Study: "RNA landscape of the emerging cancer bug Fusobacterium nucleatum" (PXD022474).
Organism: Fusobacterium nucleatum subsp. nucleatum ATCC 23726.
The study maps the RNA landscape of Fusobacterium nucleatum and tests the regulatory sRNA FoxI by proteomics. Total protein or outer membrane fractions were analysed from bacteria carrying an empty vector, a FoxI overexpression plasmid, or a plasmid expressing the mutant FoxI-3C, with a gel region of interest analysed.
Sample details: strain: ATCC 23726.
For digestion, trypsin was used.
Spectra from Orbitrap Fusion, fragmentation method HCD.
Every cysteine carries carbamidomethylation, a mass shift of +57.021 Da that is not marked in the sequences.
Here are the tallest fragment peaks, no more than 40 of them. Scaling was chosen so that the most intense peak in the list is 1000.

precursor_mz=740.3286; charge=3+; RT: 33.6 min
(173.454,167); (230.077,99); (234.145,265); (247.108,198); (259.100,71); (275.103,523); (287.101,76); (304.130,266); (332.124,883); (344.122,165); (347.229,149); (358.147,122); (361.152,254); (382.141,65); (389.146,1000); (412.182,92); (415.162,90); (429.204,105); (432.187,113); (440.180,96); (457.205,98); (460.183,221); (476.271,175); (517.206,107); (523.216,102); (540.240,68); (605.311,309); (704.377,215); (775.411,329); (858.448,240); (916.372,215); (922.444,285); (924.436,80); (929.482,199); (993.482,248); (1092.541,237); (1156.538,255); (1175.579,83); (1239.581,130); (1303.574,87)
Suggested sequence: [-17.0265]-QYGGAGGDNLM[+15.9949]YAM[+15.9949]AVEELSK, 99%
Modifications: cyclisation to pyroglutamate on the N-terminus, oxidation on M11 and oxidation on M14
Theoretical neutral mass: 2217.9558 Da
Explained intensity: 78%
Bond coverage: 15 of 20
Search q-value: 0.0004
Organism: Fusobacterium nucleatum
Measured neutral mass: 2217.964 Da
Order not fixed by the main ion series: Q1-Y2, G7-L10, S20-K21
Labelled peaks: {"int DN": 230.077, "y2": 234.145, "a2": 247.108, "b2": 275.103, "a3": 304.130, "b3": 332.124, "y3": 347.229, "a4": 361.152, "int M[+15.9949]YA": 382.141, "b4": 389.146, "a5": 432.187, "b5": 460.183, "y4": 476.271, "b6": 517.206, "y5": 605.311, "y6": 704.377, "y7": 775.411, "y8-CH4SO": 858.448, "b10": 916.372, "y8": 922.444, "y9": 993.482, "y10": 1156.538, "y11-CH4SO": 1239.581, "y11": 1303.574}